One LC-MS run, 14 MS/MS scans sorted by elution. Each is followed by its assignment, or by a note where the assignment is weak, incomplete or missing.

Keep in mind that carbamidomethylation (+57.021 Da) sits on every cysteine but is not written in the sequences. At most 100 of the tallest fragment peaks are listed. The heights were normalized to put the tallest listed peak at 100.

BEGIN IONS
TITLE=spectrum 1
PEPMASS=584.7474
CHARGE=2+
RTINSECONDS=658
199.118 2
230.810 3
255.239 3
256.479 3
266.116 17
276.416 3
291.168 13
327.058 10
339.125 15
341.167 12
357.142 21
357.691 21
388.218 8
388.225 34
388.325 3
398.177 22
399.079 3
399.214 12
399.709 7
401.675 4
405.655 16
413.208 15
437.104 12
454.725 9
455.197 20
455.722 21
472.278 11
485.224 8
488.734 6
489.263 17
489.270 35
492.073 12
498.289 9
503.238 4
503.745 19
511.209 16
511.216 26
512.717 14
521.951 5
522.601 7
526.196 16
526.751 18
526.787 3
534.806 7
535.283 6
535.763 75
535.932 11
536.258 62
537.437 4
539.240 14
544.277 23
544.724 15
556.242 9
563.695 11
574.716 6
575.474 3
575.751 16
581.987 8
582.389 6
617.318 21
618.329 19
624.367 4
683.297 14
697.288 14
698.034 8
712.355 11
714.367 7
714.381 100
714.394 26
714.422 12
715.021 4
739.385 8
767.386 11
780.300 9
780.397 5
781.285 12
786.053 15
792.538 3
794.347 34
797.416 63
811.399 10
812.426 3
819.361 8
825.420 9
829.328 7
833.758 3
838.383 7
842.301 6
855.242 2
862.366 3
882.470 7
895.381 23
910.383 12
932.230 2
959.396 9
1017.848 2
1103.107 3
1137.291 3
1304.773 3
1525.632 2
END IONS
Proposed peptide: GSET[+79.9663]PGATPGSK
Match confidence: 99%
PTMs: phosphorylation on T4; Molecular formula: C44H74N13O22P; Intensity explained: 37%; Bond coverage: 8 of 11; Protein: Splicing factor 3B subunit 1 (SF3B1, O75533); Residues: 241-252; Organism: Homo sapiens; Residues whose order the peaks leave open: G6-A7, G10-K12
Fragment matches:
291.17	y3+
388.22	y4+
489.27	y5+
617.32	y7+
714.38	y8+
357.69	y8++
895.38	y9+
512.72	y10++
556.24	y11++
781.29	b8+
797.42	y9-H3PO4+
399.21	y9-H3PO4++
357.14	b4-H3PO4+
437.10	b4-H2O+
511.22	b6-H3PO4+
683.30	b8-H3PO4+
535.76	precursor-H3PO4++
575.75	precursor-H2O++

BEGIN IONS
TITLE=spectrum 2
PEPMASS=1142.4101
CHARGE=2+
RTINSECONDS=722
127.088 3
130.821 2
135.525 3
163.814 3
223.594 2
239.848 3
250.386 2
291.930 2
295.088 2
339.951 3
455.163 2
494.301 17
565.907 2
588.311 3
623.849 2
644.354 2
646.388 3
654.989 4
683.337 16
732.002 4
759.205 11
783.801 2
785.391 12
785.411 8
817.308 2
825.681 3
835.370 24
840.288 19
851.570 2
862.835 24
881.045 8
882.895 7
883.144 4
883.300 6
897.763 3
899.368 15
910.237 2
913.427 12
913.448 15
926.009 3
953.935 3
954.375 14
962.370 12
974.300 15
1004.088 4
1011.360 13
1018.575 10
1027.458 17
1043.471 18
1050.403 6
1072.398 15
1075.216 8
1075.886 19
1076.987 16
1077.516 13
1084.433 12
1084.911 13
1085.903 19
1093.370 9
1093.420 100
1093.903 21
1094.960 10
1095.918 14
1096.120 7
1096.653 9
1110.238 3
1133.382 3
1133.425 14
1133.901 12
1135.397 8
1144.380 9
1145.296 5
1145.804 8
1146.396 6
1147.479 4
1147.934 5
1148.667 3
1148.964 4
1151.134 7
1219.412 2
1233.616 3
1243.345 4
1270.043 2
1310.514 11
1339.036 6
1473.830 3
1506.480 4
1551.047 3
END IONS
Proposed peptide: KPAQEETEETS[+79.9663]SQES[+79.9663]AEED
Match confidence: 40%
Next best: KPAQEETEET[+79.9663]SSQES[+79.9663]AEED (35%); KPAQEETEETSS[+79.9663]QES[+79.9663]AEED (5%)
Fragment matches under the best match:
759.21	y6+
974.30	y8+
683.34	b6+
913.43	b8+
1310.51	b11+
1011.36	b17++
1075.89	b18++
1144.38	y10-H3PO4+
962.37	b17-H3PO4++
1093.42	precursor-H3PO4++
1133.90	precursor-NH3++

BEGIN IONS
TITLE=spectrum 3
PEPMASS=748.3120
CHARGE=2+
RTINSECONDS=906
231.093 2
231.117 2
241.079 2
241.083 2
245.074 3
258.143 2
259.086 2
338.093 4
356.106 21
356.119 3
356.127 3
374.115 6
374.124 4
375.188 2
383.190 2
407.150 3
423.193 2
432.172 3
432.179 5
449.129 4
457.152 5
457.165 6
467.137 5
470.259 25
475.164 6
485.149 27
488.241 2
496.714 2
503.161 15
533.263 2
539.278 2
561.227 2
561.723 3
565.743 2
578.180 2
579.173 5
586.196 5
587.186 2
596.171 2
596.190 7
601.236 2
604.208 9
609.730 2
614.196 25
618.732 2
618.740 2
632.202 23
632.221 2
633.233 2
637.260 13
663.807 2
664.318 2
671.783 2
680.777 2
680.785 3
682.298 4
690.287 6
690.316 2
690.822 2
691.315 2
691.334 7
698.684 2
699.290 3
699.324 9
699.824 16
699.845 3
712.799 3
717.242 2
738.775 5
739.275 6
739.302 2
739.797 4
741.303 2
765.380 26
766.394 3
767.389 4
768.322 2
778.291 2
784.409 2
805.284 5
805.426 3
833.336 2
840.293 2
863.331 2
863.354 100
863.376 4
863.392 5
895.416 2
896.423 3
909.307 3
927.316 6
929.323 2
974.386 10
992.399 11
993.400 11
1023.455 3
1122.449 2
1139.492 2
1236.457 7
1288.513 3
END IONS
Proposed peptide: AHSDS[+79.9663]NLSASAAER
Match confidence: 55%
Next best: AHS[+79.9663]DSNLSASAAER (35%)
Protein: Protein FAM199X (FAM199X, Q6PEV8); Residues: 314-327; Organism: Homo sapiens
Fragment matches under the best match:
533.26	y5+
691.33	y7+
712.80	y13++
805.28	b7+
561.23	b11++
663.81	y13-H3PO4++
1023.46	b11-H3PO4+
699.32	precursor-H3PO4++
739.30	precursor-H2O++
739.80	precursor-NH3++
561.72	b11++ M+1

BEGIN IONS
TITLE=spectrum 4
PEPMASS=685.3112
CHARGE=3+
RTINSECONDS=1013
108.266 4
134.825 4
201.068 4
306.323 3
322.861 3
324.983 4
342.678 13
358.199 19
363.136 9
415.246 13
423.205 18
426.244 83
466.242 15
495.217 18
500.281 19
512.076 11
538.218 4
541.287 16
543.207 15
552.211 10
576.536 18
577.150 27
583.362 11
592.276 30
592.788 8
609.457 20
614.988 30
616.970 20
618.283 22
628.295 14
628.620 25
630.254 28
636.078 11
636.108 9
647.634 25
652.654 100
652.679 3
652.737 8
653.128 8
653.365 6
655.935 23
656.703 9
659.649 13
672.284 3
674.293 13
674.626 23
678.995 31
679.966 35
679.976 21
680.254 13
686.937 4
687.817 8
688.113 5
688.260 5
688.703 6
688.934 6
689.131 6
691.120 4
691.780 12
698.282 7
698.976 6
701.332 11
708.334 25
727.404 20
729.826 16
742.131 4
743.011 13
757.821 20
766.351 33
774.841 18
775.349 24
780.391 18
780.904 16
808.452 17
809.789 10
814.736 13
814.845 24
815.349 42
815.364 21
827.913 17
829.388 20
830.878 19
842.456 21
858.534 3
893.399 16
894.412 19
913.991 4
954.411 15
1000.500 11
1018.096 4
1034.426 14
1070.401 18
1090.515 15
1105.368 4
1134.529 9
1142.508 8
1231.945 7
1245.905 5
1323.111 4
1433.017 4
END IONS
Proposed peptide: GGGPQAQS[+79.9663]HGEARLSDPPGR
Match confidence: 80%
Next best: GGGPQAQSHGEARLS[+79.9663]DPPGR (10%)
Protein: 7SK snRNA methylphosphate capping enzyme (MEPCE, Q7L2J0); Residues: 87-106; Organism: Homo sapiens
Fragment matches under the best match:
426.24	y4+
628.30	y6+
729.83	y13++
829.39	y15++
893.40	y16++
814.85	b16++
780.39	y15-H3PO4++
708.33	b15-H3PO4++
652.65	precursor-H3PO4+++
815.35	b16++ M+1

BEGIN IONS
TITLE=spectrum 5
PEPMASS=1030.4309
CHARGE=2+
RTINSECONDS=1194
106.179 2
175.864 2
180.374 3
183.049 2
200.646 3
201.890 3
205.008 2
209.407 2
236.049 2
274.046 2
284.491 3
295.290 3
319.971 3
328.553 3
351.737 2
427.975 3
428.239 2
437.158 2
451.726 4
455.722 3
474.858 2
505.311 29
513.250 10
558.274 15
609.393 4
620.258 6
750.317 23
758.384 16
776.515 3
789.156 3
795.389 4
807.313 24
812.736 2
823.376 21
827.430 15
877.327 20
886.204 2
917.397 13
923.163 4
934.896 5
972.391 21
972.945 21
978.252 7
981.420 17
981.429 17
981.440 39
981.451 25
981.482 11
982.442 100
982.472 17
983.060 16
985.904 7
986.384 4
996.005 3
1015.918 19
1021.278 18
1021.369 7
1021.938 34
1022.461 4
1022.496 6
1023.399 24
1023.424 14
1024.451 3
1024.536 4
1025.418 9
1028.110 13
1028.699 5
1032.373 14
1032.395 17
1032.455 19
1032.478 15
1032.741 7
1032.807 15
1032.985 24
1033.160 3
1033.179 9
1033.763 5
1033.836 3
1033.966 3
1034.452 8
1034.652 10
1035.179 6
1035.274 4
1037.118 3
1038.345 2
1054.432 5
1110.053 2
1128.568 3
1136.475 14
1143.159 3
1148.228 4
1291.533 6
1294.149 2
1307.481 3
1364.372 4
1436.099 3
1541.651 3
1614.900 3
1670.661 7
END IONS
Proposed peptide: VQAMQISS[+79.9663]EKEEDDNEK
Match confidence: 45%
Next best: VQAMQIS[+79.9663]SEKEEDDNEK (45%)
Protein: Protein CDV3 homolog (CDV3, Q9UKY7); Residues: 100-116; Organism: Homo sapiens
Fragment matches under the best match:
620.26	y5+
558.27	b5+
758.38	b7+
1054.43	b9+
1670.66	b14+
1291.53	y11-H3PO4+
807.31	y13-NH3++
972.39	y16-NH3++
981.44	precursor-H3PO4++

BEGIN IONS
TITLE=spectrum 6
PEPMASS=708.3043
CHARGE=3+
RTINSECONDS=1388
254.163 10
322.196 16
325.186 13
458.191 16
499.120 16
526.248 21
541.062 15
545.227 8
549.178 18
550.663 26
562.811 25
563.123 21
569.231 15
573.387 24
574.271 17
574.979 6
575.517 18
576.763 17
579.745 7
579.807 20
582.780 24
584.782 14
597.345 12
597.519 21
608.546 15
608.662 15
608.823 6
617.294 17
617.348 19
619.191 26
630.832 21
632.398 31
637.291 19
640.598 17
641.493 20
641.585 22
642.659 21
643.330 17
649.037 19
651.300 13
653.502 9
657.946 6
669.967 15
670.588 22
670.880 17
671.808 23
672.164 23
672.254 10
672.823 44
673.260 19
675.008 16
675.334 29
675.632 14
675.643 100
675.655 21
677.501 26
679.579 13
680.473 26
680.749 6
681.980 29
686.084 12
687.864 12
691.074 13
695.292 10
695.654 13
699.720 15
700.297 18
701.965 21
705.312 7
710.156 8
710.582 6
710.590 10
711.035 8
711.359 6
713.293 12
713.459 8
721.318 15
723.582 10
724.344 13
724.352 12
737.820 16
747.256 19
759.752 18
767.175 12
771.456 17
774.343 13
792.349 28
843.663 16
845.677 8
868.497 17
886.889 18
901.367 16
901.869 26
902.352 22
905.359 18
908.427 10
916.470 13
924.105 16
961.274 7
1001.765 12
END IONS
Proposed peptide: RPPEEDFRHS[+79.9663]PEEDFR
Match confidence: 90%
PTMs: phosphorylation on S10; Molecular formula: C88H128N27O33P; Intensity explained: 17%; Bond coverage: 6 of 15; Protein: RNA-binding protein 12B (RBM12B, Q8IXT5); Residues: 701-716; Organism: Homo sapiens; Residues whose order the peaks leave open: R1-P2, P3-D6, F7-H9, E12-D14, F15-R16
Fragment matches:
695.29	y5+
792.35	y6+
700.30	y10++
254.16	b2+
582.78	b9++
901.37	b14++
774.34	y6-H2O+
651.30	y10-H3PO4++
574.27	b9-NH3++
617.29	b10-H3PO4++
675.64	precursor-H3PO4+++
901.87	b14++ M+1

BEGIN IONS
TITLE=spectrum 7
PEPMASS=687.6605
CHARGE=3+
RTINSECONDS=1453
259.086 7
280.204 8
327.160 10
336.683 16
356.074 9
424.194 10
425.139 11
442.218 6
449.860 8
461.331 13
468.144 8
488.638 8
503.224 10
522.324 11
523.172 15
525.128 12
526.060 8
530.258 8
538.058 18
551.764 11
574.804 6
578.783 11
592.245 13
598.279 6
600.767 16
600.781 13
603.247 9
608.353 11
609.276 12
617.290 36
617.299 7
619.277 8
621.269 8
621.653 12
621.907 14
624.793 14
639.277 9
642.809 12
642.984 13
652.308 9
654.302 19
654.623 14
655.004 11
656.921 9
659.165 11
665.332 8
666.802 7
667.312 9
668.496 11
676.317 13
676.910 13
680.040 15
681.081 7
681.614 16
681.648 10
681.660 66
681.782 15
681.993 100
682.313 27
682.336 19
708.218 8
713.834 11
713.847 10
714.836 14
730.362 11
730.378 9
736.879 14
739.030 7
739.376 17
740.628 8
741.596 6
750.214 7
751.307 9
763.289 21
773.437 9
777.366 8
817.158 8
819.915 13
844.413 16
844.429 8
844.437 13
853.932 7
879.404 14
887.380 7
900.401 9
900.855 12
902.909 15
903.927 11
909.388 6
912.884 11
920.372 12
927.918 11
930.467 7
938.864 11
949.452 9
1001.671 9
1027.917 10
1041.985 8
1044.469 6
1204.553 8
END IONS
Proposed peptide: EKS[+79.9663]PVREPVDNLSPEER
Match confidence: 99%
PTMs: phosphorylation on S3; Molecular formula: C83H138N25O34P; Intensity explained: 29%; Bond coverage: 9 of 16; Protein: Probable RNA-binding protein 23 (RBM23, Q86U06); Residues: 147-163; Organism: Homo sapiens; Residues whose order the peaks leave open: E1-S3, P4-V5, E7-V9, P14-E15, E16-R17
Fragment matches:
530.26	y4+
617.29	y5+
730.38	y6+
844.41	y7+
642.81	y11++
425.14	b3+
621.27	b5+
777.37	b6+
551.76	b9++
609.28	b10++
879.40	b15++
327.16	b3-H3PO4+
603.25	b5-H2O+
600.77	b10-NH3++
713.83	b12-H2O++
655.00	precursor-H3PO4+++
681.66	precursor-H2O+++
681.99	precursor-NH3+++

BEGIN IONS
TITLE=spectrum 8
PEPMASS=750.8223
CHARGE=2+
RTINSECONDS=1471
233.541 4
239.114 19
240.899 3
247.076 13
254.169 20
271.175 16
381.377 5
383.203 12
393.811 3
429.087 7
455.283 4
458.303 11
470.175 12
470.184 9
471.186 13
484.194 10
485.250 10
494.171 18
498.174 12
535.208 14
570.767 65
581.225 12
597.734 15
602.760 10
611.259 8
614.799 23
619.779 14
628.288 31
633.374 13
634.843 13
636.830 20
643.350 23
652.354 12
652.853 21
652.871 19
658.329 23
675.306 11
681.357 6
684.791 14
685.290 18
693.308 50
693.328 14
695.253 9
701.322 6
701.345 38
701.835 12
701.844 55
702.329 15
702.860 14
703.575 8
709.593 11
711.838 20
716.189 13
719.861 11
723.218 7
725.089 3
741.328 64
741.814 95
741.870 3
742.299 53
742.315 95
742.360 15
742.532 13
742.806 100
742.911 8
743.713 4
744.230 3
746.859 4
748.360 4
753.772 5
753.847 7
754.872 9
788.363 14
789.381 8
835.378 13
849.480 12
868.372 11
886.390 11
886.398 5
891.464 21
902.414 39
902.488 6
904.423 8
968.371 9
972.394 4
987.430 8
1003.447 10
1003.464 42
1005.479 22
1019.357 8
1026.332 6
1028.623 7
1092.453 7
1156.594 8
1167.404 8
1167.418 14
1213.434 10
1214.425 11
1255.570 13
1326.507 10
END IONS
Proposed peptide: DMNHTNSY[+79.9663]GIIR
Match confidence: 99%
PTMs: phosphorylation on Y8; Molecular formula: C59H94N19O23PS; Intensity explained: 38%; Bond coverage: 10 of 11; Protein: Pre-mRNA-processing-splicing factor 8 (PRPF8, Q6P2Q9); Residues: 1021-1032; Organism: Homo sapiens; Residues whose order the peaks leave open: G9-I10
Fragment matches:
458.30	y4+
701.35	y5+
788.36	y6+
902.41	y7+
1003.46	y8+
570.77	y9++
693.31	y11++
247.08	b2+
498.17	b4+
1213.43	b10+
1326.51	b11+
271.18	y2-NH3+
684.79	y11-NH3++
581.23	b5-H2O+
695.25	b6-H2O+
470.18	a4+
701.84	precursor-H3PO4++
741.81	precursor-H2O++
742.30	precursor-NH3++
484.19	int. MNHT
685.29	y11-NH3++ M+1
742.32	precursor-H2O++ M+1

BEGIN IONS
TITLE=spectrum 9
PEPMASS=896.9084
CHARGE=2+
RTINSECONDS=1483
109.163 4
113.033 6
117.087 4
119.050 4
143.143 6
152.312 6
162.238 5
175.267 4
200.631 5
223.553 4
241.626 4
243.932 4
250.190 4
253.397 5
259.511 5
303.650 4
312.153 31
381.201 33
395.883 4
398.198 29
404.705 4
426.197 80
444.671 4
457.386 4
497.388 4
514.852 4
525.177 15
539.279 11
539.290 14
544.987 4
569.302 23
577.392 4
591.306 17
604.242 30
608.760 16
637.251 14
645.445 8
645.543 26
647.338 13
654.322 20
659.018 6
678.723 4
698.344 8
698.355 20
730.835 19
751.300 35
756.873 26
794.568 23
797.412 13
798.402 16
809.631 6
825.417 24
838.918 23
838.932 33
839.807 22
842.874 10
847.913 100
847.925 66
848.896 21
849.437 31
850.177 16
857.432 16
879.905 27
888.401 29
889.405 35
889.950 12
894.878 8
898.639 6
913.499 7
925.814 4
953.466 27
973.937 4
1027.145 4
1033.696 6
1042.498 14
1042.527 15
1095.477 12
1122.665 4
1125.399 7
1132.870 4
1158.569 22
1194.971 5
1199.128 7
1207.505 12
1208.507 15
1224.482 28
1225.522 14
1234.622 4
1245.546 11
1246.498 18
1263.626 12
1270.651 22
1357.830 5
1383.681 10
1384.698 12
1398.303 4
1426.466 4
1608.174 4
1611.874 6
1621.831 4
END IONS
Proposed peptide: S[+79.9663]LENLNSGTVEPTHSK
Match confidence: 99%
PTMs: phosphorylation on S1; Molecular formula: C71H118N21O31P; Intensity explained: 24%; Bond coverage: 7 of 15; Protein: Bifunctional 3'-5' exonuclease/ATP-dependent helicase WRN (WRN, Q14191); Residues: 478-493; Organism: Homo sapiens; Residues whose order the peaks leave open: S1-L2, N4-L5, S7-T9, P12-K16
Fragment matches:
569.30	y5+
698.34	y6+
797.41	y7+
1383.68	y13+
756.87	y14++
637.25	b5+
751.30	b6+
1095.48	b10+
312.15	b3-H3PO4+
426.20	b4-H3PO4+
539.28	b5-H3PO4+
847.93	precursor-H3PO4++
888.40	precursor-NH3++

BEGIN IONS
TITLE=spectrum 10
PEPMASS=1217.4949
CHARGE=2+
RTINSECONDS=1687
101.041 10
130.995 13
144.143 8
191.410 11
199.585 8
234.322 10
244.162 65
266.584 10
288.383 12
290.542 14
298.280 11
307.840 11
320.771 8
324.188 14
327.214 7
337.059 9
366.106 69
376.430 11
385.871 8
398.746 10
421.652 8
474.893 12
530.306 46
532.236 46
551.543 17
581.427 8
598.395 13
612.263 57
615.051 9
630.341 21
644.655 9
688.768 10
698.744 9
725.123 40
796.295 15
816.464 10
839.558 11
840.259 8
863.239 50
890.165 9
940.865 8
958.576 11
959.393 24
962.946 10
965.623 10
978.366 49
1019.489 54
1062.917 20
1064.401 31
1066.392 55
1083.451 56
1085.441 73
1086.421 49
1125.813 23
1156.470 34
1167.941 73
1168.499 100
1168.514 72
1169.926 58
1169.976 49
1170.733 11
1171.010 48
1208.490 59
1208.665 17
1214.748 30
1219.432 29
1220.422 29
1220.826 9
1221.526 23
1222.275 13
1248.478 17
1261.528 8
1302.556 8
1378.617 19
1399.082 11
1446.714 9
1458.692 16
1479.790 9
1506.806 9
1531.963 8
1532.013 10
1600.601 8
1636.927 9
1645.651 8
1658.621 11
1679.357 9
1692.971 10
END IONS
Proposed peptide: YTPTS[+79.9663]PSYSPSS[+79.9663]PEYTPTSPK
Match confidence: 20%
Next best: YTPTSPSY[+79.9663]SPSS[+79.9663]PEYTPTSPK (15%); YTPTS[+79.9663]PSYS[+79.9663]PSSPEYTPTSPK (15%); YTPTS[+79.9663]PS[+79.9663]YSPSSPEYTPTSPK (5%)
Fragment matches under the best match:
244.16	y2+
630.34	y6+
1019.49	y9+
1085.44	y19++
1064.40	b9+
1248.48	b11+
532.24	b5-H3PO4+
796.30	b7-H2O+
1168.50	precursor-H3PO4++
1208.49	precursor-H2O++
366.11	int. PTS[+79.9663]

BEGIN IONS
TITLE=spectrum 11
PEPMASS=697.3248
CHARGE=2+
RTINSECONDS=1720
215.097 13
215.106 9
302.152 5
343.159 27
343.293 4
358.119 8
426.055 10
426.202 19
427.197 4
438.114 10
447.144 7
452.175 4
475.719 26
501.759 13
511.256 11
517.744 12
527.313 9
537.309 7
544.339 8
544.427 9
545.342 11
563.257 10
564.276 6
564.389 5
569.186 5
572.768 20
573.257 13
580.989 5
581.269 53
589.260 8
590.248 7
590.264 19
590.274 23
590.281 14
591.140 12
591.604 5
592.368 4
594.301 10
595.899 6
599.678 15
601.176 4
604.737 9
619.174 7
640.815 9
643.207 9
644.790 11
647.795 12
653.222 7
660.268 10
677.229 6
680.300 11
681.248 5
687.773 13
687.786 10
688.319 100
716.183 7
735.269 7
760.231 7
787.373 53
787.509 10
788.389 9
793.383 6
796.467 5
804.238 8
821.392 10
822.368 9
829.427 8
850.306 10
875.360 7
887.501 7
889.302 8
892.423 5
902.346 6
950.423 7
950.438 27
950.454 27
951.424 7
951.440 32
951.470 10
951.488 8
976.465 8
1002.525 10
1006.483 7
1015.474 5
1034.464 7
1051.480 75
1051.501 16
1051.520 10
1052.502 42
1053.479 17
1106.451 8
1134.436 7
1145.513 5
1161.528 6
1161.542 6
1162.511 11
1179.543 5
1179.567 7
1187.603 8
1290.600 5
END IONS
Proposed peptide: DVQTYY[+79.9663]GQVLK
Match confidence: 99%
PTMs: phosphorylation on Y6; Molecular formula: C60H93N14O22P; Intensity explained: 43%; Bond coverage: 6 of 10; Protein: Arsenite methyltransferase (AS3MT, Q9HBK9); Residues: 12-22; Organism: Homo sapiens; Residues whose order the peaks leave open: D1-V2, G7-V9, L10-K11
Fragment matches:
544.34	y5+
787.37	y6+
950.44	y7+
475.72	y7++
1051.48	y8+
1179.54	y9+
590.27	y9++
215.11	b2+
343.16	b3+
850.31	b6+
1134.44	b9+
527.31	y5-NH3+
1034.46	y8-NH3+
1161.53	y9-H2O+
1162.51	y9-NH3+
581.27	y9-H2O++
426.20	b4-H2O+
589.26	b5-H2O+
590.25	b5-NH3+
889.30	b7-H2O+
1106.45	a9+
688.32	precursor-H2O++
951.44	y7+ M+1

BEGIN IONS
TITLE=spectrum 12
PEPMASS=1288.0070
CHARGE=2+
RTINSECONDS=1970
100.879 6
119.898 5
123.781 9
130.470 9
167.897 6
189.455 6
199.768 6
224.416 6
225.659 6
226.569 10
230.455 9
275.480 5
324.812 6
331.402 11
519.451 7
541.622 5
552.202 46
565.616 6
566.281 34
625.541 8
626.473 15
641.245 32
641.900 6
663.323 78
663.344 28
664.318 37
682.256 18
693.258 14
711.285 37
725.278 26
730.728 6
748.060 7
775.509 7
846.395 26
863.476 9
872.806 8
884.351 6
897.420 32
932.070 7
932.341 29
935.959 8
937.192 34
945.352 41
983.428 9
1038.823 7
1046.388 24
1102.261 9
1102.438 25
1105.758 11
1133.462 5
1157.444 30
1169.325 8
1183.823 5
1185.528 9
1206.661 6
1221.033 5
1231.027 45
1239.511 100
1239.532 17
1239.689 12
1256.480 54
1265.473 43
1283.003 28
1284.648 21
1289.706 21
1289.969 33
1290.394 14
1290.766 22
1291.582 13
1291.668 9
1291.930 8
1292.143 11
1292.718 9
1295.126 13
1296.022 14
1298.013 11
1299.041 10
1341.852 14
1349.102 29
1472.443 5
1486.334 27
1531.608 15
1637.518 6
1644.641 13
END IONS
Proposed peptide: GFGDGYNGYGGGPGGGNFGGS[+79.9663]PGYGGGR
Match confidence: 90%
PTMs: phosphorylation on S21; Molecular formula: C108H144N33O40P; Intensity explained: 19%; Bond coverage: 6 of 27; Protein: Heterogeneous nuclear ribonucleoproteins A2/B1 (HNRNPA2B1, P22626); Residues: 239-266; Organism: Homo sapiens; Residues whose order the peaks leave open: G1-G3, D4-N7, G8-Y9, P13-G14, G15-S21, P22-R28
Fragment matches:
663.32	y7+
1644.64	y19+
1157.44	y25++
711.29	b7+
1102.44	b12+
1256.48	b14+
846.40	y10-H3PO4+
693.26	b7-H2O+

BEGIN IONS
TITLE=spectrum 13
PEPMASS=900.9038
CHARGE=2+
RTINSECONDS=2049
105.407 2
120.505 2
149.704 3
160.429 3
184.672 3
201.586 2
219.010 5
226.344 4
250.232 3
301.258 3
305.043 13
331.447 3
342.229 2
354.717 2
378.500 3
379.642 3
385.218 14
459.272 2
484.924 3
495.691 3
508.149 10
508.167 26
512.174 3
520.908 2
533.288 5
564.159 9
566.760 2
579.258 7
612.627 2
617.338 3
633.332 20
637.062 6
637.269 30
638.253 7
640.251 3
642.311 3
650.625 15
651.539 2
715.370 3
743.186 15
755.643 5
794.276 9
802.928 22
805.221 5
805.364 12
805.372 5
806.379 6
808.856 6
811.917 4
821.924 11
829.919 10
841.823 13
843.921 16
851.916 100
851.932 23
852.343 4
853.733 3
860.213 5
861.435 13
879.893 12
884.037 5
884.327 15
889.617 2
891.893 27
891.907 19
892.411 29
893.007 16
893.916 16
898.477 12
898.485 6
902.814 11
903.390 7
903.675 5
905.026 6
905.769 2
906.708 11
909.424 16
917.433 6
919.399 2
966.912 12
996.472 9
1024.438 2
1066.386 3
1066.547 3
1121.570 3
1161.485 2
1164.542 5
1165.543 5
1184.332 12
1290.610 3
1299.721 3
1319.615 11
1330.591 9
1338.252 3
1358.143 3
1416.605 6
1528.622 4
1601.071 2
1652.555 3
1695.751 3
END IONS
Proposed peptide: RIDFTPVS[+79.9663]PAPS[+79.9663]PTR
Match confidence: 55%
Next best: RIDFTPVS[+79.9663]PAPSPT[+79.9663]R (25%); RIDFT[+79.9663]PVSPAPS[+79.9663]PTR (5%)
Protein: PABIR family member 2 (PABIR2, Q7Z309); Residues: 108-122; Organism: Homo sapiens
Fragment matches under the best match:
637.27	y5+
805.36	y7+
1416.61	y12+
385.22	b3+
633.33	b5+
996.47	b8+
1164.54	b10+
898.48	b8-H3PO4+
1066.55	b10-H3PO4+
851.92	precursor-H3PO4++
891.91	precursor-H2O++
892.41	precursor-H2O++ M+1
1165.54	b10+ M+1

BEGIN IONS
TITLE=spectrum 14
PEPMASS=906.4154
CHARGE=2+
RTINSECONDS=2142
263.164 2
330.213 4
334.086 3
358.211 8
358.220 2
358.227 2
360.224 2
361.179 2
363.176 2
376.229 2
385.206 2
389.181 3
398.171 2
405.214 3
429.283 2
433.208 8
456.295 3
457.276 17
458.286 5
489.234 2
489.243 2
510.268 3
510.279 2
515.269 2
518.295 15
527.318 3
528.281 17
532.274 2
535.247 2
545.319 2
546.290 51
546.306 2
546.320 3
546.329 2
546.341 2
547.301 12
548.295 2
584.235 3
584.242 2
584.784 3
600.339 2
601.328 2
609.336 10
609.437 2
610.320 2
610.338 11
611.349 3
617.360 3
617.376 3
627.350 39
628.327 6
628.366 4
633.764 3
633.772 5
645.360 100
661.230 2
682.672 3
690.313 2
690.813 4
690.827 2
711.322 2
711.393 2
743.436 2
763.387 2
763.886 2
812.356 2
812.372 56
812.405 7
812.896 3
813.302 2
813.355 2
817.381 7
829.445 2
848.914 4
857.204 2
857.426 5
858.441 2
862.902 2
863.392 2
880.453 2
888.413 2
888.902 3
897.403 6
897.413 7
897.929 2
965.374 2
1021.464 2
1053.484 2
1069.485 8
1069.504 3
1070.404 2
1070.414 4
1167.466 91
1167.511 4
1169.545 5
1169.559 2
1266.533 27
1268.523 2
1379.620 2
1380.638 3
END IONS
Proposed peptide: STPFIVPSS[+79.9663]PTEQEGR
Match confidence: 75%
Next best: STPFIVPSSPT[+79.9663]EQEGR (20%)
Protein: TP53-binding protein 1 (TP53BP1, Q12888); Residues: 372-387; Organism: Homo sapiens
Fragment matches under the best match:
361.18	y3+
489.24	y4+
1070.41	y9+
1167.47	y10+
584.24	y10++
1266.53	y11+
633.77	y11++
1379.62	y12+
690.31	y12++
812.37	y14++
862.90	y15++
433.21	b4+
546.29	b5+
645.36	b6+
829.45	b8+
965.37	y8-H2O+
1069.49	y10-H3PO4+
535.25	y10-H3PO4++
584.78	y11-H3PO4++
763.39	y14-H3PO4++
528.28	b5-H2O+
627.35	b6-H2O+
405.21	a4+
518.30	a5+
617.36	a6+
857.43	precursor-H3PO4++
897.41	precursor-H2O++
358.21	int. PFI
763.89	y14-H3PO4++ M+1

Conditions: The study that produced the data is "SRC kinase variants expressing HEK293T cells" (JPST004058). Sample source (organism): Homo sapiens. Sample details: strain: HEK293T; material: cell lysate; extract: TiO2 phosphopeptide enrichment. The protease here was trypsin.